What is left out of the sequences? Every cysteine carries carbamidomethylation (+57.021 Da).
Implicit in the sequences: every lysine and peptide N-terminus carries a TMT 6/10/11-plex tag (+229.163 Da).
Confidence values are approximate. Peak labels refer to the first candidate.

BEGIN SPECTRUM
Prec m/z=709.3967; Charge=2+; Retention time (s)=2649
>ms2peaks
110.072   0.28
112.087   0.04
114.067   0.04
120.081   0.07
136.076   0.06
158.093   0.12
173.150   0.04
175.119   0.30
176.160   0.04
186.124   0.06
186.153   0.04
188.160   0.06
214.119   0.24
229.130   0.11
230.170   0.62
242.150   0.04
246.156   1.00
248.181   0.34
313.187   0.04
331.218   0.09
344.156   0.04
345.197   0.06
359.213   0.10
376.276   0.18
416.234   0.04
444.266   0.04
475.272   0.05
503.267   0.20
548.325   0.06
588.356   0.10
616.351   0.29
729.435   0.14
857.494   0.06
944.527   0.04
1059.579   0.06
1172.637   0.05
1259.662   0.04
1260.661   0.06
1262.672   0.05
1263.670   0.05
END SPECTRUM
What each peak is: 112.087 -> Imm-R-NH3 | 158.093 -> y1-NH3 | 175.119 -> y1 | 229.130 -> y2-NH3 | 230.170 -> intact tag | 242.150 -> internal IQ | 246.156 -> y2 | 331.218 -> a1 | 344.156 -> y3-NH3 | 359.213 -> b1 | 416.234 -> b2 | 475.272 -> a3 | 503.267 -> b3 | 588.356 -> a4 | 616.351 -> b4 | 729.435 -> b5 | 857.494 -> b6 | 944.527 -> b7 | 1059.579 -> y10 | 1172.637 -> b9
Rank 1: EGSIIQSLDAR (confidence 99%)
Share of listed intensity explained: 65%
Organism: Plasmodium falciparum
Precursor neutral mass: 1416.779 Da

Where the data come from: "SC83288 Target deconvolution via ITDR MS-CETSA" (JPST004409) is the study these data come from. Species sampled: Plasmodium falciparum. Proteolysis was carried out with trypsin. Mass spectrometer Q Exactive, fragmentation HCD.